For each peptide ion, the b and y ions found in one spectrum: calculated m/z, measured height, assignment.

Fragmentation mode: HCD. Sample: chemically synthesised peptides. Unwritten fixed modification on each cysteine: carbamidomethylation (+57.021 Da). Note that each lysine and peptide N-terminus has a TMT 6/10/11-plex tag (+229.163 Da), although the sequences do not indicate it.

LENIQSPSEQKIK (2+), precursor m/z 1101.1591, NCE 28
343.254/350 b1
376.276/729 y1
472.297/450 b2
489.360/230 y2
586.340/519 b3
644.405/150 y7^2
687.922/220 y8^2
699.424/869 b4
827.482/999 b5
846.618/170 y3
856.983/270 b11^2
865.514/360 y11^2
913.525/819 b12^2
914.514/909 b6
974.676/230 y4
1227.642/170 b9
1287.804/759 y7
1374.836/380 y8
1502.894/200 y9

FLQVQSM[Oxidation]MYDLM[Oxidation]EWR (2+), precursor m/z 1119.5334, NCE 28
175.119/390 y1
361.198/829 y2
377.239/819 b1
490.241/120 y3
490.323/769 b2
618.381/999 b3
637.276/90 y4
717.450/919 b4
750.360/999 y5
845.508/609 b5
865.387/120 y6
932.540/300 b6
1210.616/100 b8
1306.526/60 y9
1488.706/210 b10
1521.617/100 y11
1601.791/60 b11
1620.686/100 y12

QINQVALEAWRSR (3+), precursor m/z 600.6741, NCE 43
175.119/500 y1
262.151/190 y2
302.669/30 y4^2
338.188/310 y5^2
358.229/999 b1
402.709/40 y6^2
471.313/649 b2
494.770/100 y8^2
544.304/90 y9^2
585.356/969 b3
604.331/50 y4
665.355/50 y11^2
675.369/140 y5
713.414/889 b4
721.897/90 y12^2
804.411/80 y6
812.483/230 b5
883.520/220 b6
917.495/80 y7
988.532/130 y8

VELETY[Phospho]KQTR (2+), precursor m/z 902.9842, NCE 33
175.119/440 y1
276.167/150 y2
329.239/769 b1
404.225/110 y3
458.281/999 b2
553.284/70 y6^2
571.365/340 b3
674.347/220 y8^2
700.408/490 b4
738.868/200 y9^2
765.404/90 b8^2
801.456/130 b5
815.928/220 b9^2
1004.513/70 y5
1105.560/250 y6
1234.603/110 y7
1347.687/200 y8
1476.730/140 y9
1630.849/30 b9